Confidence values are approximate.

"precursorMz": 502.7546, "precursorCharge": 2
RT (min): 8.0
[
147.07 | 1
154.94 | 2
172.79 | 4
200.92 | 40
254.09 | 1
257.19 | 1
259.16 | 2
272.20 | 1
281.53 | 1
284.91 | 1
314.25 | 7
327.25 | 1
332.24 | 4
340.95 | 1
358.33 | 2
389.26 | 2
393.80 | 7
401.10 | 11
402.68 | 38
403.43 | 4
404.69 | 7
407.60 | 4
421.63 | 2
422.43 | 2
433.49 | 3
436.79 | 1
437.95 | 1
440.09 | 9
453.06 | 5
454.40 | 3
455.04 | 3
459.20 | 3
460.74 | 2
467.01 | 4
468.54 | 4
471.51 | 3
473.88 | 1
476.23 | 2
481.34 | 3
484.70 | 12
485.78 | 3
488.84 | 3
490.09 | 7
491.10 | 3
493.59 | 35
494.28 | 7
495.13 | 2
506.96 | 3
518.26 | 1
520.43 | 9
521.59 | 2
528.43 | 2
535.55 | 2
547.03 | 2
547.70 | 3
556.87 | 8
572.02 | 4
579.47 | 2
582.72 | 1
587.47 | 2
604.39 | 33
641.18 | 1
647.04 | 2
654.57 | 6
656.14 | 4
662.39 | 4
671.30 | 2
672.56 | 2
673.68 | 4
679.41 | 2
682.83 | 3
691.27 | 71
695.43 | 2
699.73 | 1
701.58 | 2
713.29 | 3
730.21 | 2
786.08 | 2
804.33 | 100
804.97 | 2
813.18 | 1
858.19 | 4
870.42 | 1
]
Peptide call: AELSGNTGQK (prob. 99%)
Mods: none; Intensity explained: 63%; Bonds covered: 6 of 9; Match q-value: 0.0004; Source protein: L-lactate dehydrogenase (ldh, A0A2T5IPC0); Species: Trichococcus patagoniensis; Precursor neutral mass: 1003.495 Da
Explained peaks: 200.92 [b(2)], 332.24 [y(3)], 401.10 [b(4)], 402.68 [y(8)^2+], 440.09 [b(5)-H2O], 493.59 [parent-H2O^2+], 604.39 [y(6)], 656.14 [b(7)-NH3], 691.27 [y(7)], 713.29 [b(8)-NH3], 730.21 [b(8)], 804.33 [y(8)], 858.19 [b(9)]

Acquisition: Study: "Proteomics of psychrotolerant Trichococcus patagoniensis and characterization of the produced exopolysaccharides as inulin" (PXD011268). Organism of origin: Trichococcus patagoniensis. Recorded for this sample: strain: DSM 18806T; material: cells; treatment: growth at 30 °C; extract: French press lysate, in-gel tryptic digest; fraction: gel slice c. Peptides were generated by digestion with trypsin. The spectra come from LTQ Orbitrap, and fragmentation was by CID. Fragment tolerance: 0.5 m/z.